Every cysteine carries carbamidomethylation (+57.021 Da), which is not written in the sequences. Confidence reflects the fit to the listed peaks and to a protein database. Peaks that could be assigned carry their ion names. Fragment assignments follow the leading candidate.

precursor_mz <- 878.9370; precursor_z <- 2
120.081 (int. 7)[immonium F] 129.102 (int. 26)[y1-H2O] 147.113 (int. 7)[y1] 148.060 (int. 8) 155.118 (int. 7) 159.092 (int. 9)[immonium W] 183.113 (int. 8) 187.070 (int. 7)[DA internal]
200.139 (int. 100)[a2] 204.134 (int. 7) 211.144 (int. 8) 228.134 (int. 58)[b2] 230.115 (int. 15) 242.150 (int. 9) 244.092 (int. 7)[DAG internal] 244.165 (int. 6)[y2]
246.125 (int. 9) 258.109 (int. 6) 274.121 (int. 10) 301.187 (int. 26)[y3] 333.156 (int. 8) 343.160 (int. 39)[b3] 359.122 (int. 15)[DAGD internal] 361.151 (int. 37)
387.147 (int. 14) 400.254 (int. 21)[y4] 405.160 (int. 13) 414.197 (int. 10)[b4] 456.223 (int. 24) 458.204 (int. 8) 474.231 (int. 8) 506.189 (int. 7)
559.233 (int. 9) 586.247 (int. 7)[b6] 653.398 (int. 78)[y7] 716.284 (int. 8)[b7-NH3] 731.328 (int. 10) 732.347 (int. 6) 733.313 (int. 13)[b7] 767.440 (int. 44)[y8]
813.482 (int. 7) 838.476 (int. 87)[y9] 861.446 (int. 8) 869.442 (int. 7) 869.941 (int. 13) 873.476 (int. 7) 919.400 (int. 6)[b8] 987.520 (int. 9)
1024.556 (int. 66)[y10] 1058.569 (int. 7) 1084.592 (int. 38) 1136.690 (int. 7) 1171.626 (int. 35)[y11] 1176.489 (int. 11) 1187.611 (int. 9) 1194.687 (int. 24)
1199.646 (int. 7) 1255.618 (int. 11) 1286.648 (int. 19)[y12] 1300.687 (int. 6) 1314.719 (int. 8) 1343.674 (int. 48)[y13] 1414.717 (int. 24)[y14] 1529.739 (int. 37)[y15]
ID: NIDAGDFWANPGVVGPK (confidence 0.99)
Monoisotopic mass: 1755.8580 Da
Precursor mass error: +0.8 ppm
Intensity explained: 66%
Bonds covered: 13 of 16
Neutral mass: 1755.859 Da

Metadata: Digested with trypsin. Mass spectrometer Orbitrap Exploris 480, fragmentation HCD.